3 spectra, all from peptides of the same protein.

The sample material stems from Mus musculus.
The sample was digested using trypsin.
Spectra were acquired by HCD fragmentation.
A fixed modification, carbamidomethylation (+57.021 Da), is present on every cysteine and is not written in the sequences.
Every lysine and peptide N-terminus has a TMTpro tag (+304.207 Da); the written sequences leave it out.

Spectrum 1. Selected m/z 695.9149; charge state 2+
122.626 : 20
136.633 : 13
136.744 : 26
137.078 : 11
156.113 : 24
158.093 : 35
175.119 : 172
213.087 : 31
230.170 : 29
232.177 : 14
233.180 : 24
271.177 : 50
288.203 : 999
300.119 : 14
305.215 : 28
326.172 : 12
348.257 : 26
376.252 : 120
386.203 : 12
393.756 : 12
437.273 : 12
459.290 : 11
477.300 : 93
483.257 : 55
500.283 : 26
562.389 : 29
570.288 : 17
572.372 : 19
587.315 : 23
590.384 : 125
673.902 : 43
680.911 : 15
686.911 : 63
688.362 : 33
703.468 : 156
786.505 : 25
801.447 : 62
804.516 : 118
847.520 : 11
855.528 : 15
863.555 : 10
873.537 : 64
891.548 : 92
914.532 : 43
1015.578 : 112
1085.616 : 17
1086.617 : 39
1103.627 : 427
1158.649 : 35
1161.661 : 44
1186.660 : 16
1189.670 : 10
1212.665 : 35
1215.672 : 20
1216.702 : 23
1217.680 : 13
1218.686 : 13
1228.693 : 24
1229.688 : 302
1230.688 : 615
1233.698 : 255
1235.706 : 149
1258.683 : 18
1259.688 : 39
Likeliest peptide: ATILTSPDLR
Assignment confidence: very high
Not ruled out: none
Fragment ions: {"y1-NH3": 158.093, "y1": 175.119, "internal PD": 213.087, "y2-NH3": 271.177, "y2": 288.203, "internal SPD": 300.119, "cleaved tag": 305.215, "internal PDL": 326.172, "a1": 348.257, "b1": 376.252, "y3-NH3": 386.203, "b2-H2O": 459.290, "b2": 477.300, "y4-NH3": 483.257, "y4": 500.283, "a3": 562.389, "y5-NH3": 570.288, "b3-H2O": 572.372, "y5": 587.315, "b3": 590.384, "prec-H2O 2+": 686.911, "y6": 688.362, "b4": 703.468, "b5-H2O": 786.505, "y7": 801.447, "b5": 804.516, "a6": 863.555, "b6-H2O": 873.537, "b6": 891.548, "y8": 914.532, "y9": 1015.578, "b8-H2O": 1085.616, "b8": 1103.627, "b9": 1216.702}

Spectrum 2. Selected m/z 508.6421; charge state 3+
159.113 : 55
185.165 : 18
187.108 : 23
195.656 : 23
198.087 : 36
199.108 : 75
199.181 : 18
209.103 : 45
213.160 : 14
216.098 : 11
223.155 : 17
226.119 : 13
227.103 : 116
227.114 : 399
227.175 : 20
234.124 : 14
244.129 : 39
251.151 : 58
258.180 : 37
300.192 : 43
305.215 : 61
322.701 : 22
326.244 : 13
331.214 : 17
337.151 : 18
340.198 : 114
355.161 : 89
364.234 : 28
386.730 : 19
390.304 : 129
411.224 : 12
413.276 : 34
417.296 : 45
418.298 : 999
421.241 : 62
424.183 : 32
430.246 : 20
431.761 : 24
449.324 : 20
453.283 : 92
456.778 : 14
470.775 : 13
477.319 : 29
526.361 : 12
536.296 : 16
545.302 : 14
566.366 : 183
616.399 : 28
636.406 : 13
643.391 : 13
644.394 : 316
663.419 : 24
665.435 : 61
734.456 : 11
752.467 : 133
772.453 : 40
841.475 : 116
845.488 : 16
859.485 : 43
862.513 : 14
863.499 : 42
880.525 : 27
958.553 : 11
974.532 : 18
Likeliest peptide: IPEQSVLLLHA
Assignment confidence: very high
Not ruled out: none
Fragment ions: {"internal SV-CO": 159.113, "internal VL-CO": 185.165, "internal SV": 187.108, "internal QS-H2O": 198.087, "internal PE-CO": 199.108, "internal LL-CO": 199.181, "y2-H2O": 209.103, "internal VL": 213.160, "internal QS": 216.098, "internal LH-CO": 223.155, "internal PE": 227.103, "y2": 227.114, "internal LL": 227.175, "internal LH": 251.151, "internal SVL": 300.192, "cleaved tag": 305.215, "internal VLL": 326.244, "internal PEQ-H2O": 337.151, "y3": 340.198, "internal PEQ": 355.161, "internal LLH": 364.234, "a1": 390.304, "internal SVLL": 413.276, "b1": 418.298, "y8-H2O 2+": 431.761, "y4": 453.283, "internal LLLH": 477.319, "y10-NH3 2+": 545.302, "y5": 566.366, "a3": 616.399, "b3": 644.394, "y6": 665.435, "y7-H2O": 734.456, "y7": 752.467, "b4": 772.453, "b5-H2O": 841.475, "b5": 859.485, "y8-H2O": 862.513, "y8-NH3": 863.499, "y8": 880.525, "b6": 958.553}

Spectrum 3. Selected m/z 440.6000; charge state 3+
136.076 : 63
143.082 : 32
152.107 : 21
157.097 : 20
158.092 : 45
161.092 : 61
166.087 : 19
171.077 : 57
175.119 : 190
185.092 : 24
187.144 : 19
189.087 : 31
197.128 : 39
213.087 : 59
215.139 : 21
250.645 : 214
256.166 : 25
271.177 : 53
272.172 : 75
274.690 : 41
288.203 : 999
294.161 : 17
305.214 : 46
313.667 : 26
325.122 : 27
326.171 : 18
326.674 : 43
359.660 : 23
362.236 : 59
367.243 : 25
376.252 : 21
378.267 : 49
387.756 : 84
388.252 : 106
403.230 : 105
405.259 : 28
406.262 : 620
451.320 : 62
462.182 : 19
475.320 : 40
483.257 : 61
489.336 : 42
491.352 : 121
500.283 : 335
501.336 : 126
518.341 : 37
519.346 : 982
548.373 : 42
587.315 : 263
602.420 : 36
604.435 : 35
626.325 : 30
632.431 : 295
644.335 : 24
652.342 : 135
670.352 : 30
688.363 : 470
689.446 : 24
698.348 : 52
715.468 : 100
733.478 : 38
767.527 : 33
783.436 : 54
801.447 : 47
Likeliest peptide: TILTSPDLR
Assignment confidence: very high
Not ruled out: none
Fragment ions: {"internal SP-CO": 157.097, "y1-NH3": 158.092, "internal TS-CO": 161.092, "internal TS-H2O": 171.077, "y1": 175.119, "internal SP": 185.092, "internal LT-CO": 187.144, "internal TS": 189.087, "internal LT-H2O": 197.128, "internal PD": 213.087, "internal LT": 215.139, "y4 2+": 250.645, "y2-NH3": 271.177, "y2": 288.203, "y5 2+": 294.161, "cleaved tag": 305.214, "internal PDL": 326.171, "a1": 378.267, "y3": 403.230, "b1": 406.262, "y4-NH3": 483.257, "a2": 491.352, "y4": 500.283, "b2-H2O": 501.336, "b2": 519.346, "y5": 587.315, "a3": 604.435, "b3": 632.431, "y6-H2O": 670.352, "y6": 688.363, "b4-H2O": 715.468, "b4": 733.478, "y7-H2O": 783.436, "y7": 801.447}

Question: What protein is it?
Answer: Aspartate aminotransferase, mitochondrial (Got2, P05202).

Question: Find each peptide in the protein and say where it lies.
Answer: IPEQSVLLLHA (201-211), ATILTSPDLR (328-337), TILTSPDLR (329-337).

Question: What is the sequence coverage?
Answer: Covered residues: 21/430 (5%).